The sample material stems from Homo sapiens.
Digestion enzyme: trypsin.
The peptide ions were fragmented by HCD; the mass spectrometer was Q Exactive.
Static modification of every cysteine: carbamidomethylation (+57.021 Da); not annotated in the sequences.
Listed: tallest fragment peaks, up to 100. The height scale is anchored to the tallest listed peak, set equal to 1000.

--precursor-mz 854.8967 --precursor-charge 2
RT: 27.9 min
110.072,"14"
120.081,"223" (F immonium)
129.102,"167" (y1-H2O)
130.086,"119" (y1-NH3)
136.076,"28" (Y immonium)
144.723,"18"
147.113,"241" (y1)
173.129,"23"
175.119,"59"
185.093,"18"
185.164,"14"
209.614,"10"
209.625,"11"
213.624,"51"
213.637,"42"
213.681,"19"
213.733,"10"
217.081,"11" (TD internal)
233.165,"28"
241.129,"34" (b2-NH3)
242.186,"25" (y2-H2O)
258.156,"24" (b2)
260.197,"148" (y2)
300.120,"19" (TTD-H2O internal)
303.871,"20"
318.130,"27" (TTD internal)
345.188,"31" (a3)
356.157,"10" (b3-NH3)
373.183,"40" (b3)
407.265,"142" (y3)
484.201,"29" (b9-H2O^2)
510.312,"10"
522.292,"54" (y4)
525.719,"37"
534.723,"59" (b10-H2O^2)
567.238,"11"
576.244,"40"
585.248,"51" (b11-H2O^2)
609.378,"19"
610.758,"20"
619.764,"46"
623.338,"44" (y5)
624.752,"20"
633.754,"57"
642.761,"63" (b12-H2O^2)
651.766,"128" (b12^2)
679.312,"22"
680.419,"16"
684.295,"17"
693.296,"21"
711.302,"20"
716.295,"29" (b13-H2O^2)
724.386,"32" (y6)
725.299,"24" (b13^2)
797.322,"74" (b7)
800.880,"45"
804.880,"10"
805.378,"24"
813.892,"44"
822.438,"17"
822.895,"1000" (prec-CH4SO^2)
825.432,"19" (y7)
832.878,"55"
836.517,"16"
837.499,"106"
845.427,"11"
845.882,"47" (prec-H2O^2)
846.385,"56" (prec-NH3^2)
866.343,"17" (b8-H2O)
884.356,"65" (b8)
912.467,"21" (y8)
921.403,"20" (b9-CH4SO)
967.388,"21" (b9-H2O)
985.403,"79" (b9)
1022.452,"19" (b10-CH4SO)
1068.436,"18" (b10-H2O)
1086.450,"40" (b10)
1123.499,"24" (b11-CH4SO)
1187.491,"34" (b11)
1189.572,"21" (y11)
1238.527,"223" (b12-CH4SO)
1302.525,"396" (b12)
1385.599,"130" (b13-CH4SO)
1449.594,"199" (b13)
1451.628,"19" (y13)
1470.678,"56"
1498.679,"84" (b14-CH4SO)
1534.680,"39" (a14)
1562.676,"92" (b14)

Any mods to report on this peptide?
Yes, specifically oxidation on M4.

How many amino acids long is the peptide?
15 residues long.

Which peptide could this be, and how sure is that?
TRDM(ox)GGYSTTTDFIK - confident

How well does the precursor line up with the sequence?
Against the calculated m/z of 854.8960, the error is +0.8 ppm.